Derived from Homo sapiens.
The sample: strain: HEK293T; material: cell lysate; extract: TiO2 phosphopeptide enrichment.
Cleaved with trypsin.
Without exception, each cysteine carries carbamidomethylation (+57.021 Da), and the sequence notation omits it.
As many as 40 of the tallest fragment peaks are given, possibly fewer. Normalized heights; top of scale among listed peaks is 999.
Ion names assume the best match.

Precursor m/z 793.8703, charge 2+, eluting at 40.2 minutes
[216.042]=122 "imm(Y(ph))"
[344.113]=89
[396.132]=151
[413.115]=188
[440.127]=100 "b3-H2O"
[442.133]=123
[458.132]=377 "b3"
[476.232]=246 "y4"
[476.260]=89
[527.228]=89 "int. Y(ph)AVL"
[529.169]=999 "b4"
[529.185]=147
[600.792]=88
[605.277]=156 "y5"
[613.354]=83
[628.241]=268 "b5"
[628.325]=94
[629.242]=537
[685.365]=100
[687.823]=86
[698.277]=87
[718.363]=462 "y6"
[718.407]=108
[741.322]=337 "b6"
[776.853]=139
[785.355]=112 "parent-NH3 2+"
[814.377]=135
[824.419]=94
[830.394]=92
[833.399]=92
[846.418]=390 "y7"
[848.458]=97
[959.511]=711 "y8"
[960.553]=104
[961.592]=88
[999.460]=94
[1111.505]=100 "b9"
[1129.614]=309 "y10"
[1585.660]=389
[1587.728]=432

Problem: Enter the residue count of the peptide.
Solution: Residues: 13.

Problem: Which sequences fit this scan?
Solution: DVY(ph)AVLQLEAEEK
Estimated probability: 0.99